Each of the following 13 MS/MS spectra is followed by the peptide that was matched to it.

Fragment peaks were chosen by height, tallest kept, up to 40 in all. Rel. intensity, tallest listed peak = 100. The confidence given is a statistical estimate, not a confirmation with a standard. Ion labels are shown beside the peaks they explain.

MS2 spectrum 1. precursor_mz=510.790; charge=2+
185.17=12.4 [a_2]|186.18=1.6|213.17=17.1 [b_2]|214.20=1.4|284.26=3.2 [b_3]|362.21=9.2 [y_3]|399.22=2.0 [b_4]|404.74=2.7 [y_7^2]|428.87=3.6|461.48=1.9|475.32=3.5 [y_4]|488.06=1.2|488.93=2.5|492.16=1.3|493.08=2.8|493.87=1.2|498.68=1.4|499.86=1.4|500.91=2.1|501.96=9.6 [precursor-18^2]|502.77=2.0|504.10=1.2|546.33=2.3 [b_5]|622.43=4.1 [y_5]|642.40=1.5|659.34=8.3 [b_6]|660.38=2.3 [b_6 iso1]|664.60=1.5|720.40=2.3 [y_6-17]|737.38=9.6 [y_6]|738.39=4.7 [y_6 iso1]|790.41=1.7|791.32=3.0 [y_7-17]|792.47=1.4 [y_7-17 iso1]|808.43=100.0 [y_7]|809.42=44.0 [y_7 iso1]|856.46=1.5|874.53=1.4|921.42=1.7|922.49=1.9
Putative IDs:
#1 VIADFLSQK: 99%

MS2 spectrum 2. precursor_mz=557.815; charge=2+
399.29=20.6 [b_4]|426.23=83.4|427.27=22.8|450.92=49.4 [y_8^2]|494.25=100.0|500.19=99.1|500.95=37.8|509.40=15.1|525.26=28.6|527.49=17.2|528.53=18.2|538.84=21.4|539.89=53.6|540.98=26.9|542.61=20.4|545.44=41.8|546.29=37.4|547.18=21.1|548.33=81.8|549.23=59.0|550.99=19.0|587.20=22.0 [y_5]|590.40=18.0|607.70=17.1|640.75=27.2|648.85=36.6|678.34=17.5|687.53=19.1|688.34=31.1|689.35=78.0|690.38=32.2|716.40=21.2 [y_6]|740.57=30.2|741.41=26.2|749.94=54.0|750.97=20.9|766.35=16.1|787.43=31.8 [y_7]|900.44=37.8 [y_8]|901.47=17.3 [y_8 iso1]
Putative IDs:
#1 TIIAEGIQNR: 90%

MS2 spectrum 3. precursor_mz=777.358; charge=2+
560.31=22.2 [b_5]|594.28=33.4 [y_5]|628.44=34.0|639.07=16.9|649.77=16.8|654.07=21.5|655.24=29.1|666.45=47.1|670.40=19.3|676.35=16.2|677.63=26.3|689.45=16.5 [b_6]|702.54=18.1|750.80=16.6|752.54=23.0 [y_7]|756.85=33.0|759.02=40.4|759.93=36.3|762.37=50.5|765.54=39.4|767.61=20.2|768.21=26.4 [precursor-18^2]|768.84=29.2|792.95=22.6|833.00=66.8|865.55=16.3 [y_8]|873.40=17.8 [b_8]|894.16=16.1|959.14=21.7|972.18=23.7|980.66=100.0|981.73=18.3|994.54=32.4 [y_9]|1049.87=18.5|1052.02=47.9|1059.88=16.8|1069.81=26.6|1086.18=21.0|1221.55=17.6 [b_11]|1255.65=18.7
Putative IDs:
#1 DPFAEEIASNFADK: 90%

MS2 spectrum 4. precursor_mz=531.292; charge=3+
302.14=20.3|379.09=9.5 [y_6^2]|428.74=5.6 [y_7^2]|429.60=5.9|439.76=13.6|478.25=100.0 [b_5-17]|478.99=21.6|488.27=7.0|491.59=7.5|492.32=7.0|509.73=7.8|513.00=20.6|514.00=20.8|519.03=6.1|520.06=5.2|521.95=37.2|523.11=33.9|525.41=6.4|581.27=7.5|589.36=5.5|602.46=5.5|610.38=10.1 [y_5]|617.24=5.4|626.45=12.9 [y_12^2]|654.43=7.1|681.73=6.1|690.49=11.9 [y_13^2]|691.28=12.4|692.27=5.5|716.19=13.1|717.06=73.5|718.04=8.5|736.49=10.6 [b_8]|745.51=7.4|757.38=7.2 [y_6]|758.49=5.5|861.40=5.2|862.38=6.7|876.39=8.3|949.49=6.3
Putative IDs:
#1 VLKPGGIAVM(+15.99)SFSNR: 90%

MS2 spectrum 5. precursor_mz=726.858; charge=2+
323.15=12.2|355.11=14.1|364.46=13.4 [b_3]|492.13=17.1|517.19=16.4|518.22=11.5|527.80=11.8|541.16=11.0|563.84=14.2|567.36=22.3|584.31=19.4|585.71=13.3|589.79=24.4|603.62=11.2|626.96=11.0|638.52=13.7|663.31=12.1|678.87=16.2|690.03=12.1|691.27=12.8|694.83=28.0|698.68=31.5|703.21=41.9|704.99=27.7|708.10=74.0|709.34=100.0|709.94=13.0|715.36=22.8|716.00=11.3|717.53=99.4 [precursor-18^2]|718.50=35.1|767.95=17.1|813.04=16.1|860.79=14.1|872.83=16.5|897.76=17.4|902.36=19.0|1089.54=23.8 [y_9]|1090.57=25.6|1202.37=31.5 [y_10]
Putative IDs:
#1 IHLDENQDAEIR: 90%

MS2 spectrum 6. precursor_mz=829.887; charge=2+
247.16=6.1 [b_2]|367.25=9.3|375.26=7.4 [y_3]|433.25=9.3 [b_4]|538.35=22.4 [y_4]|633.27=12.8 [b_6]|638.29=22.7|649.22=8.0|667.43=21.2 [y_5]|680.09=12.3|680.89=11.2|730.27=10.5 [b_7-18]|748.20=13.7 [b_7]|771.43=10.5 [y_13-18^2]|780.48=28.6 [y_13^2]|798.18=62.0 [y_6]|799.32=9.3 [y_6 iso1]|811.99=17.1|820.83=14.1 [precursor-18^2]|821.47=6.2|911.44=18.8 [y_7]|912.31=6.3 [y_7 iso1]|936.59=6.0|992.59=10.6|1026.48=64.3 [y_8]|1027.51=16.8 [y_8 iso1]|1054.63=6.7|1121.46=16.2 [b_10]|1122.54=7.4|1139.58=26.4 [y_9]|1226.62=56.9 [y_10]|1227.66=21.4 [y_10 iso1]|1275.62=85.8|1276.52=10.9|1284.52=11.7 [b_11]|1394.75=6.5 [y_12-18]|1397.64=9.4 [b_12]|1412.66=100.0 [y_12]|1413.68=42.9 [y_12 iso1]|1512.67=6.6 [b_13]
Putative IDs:
#1 VM(+15.99)GESLDLMEYIDK: 99%

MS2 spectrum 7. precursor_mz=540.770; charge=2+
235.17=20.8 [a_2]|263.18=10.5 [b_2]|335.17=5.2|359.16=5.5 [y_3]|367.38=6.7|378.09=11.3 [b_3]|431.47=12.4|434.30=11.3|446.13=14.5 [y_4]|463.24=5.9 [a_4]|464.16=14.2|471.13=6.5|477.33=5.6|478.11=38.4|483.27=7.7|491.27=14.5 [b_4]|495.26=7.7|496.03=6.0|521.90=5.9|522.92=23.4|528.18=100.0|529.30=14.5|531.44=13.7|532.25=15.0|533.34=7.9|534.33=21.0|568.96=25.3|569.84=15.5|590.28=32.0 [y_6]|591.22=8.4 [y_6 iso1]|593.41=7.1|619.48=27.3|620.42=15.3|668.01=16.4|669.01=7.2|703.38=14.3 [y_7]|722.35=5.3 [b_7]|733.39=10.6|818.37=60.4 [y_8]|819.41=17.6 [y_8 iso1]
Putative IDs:
#1 YVDLGSSSPR: 99%

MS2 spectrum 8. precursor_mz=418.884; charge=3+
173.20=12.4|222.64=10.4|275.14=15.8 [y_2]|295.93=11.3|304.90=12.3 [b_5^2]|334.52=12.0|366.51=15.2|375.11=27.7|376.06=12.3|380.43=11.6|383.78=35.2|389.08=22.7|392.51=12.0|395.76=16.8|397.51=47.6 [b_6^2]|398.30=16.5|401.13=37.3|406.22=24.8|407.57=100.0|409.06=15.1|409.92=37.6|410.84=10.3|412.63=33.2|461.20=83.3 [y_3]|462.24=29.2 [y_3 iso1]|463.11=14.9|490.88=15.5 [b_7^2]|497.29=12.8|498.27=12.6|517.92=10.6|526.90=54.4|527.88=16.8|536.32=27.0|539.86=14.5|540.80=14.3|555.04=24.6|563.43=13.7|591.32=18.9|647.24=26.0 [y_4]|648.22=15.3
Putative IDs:
#1 KHVNEWWQK: 99%

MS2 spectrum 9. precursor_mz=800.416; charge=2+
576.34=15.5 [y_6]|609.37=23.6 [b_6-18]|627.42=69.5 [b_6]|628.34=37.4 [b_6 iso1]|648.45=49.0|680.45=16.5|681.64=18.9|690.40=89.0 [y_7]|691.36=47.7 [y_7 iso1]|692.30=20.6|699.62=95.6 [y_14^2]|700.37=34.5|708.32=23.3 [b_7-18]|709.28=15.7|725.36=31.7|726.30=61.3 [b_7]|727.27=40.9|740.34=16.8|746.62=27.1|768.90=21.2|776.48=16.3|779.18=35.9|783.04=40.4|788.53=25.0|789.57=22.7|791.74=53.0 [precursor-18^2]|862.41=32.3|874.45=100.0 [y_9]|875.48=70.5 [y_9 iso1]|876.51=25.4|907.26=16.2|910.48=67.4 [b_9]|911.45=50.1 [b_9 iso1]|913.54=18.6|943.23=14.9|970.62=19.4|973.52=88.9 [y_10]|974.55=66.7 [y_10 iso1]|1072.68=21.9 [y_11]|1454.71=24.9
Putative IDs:
#1 DSPLDVVAINDTGGVK: 90%

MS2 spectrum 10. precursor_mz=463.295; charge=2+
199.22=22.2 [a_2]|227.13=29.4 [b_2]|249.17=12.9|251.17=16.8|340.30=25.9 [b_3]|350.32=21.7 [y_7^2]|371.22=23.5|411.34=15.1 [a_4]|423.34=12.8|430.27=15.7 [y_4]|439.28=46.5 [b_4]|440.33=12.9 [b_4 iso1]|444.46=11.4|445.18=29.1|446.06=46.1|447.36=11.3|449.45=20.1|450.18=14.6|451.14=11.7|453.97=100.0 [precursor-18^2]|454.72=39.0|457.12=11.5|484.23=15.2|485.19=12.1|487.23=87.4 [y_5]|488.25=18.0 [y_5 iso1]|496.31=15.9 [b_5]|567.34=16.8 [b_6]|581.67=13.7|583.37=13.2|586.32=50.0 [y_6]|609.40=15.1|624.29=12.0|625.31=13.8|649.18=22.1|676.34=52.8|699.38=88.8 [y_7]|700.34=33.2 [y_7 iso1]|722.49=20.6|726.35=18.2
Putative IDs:
#1 LILVGASPR: 99%

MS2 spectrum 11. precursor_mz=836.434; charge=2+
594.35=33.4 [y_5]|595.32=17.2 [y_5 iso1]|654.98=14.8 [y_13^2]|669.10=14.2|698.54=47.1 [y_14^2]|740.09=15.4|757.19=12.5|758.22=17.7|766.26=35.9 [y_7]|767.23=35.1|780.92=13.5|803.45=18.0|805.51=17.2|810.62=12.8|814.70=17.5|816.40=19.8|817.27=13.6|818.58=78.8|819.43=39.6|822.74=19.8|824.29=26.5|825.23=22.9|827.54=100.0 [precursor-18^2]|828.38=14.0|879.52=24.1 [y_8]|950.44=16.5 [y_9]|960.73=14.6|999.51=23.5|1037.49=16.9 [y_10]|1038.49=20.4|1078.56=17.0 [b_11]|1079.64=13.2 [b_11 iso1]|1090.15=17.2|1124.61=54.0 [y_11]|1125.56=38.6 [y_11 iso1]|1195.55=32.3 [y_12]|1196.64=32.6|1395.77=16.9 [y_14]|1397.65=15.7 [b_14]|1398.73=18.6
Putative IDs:
#1 LYSIASSALGDFGDKK: 99%

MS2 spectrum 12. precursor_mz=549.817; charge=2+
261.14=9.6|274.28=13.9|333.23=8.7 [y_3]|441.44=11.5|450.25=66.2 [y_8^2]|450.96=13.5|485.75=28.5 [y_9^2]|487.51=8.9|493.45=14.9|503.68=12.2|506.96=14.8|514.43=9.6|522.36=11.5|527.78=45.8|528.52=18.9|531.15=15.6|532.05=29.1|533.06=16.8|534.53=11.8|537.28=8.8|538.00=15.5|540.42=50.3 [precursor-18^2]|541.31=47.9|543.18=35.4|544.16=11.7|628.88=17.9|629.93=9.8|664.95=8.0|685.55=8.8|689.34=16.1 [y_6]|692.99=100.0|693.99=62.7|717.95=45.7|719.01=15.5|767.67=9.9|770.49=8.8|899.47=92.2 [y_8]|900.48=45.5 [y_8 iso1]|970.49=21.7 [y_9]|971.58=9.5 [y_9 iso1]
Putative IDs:
#1 KAPLNELSAR: 90%

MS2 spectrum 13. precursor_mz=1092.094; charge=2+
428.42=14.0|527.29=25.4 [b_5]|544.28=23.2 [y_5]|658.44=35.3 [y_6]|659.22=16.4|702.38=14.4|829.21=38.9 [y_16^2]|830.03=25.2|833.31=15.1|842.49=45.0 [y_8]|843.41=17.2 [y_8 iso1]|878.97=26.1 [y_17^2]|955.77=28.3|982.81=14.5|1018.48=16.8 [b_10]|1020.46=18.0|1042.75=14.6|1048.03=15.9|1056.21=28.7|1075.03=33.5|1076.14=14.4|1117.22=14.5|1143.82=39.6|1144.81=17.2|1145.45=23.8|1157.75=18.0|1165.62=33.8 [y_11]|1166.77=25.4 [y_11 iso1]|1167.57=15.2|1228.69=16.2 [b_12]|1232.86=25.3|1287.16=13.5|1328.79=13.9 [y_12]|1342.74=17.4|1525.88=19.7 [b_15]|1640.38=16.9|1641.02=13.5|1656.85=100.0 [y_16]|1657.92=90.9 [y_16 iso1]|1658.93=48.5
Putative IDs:
#1 LSLNVPSGSYPIIAINPGSQR: 90%

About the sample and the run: The biological source of the sample is Ceratopteris richardii. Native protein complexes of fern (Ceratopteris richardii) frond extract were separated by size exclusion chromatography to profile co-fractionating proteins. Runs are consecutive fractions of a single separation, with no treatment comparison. Frozen fronds powdered, extracted in Tris/NaCl/NP40 buffer, fractionated by SEC (BioSep SEC-s4000), SP3 bead digestion with trypsin, C18 desalting, Orbitrap Fusion data-dependent CID, 75 min gradient. Protease used: trypsin. Note that the instrument was Orbitrap Fusion. MS2 resolution: low (0.5 m/z tolerance).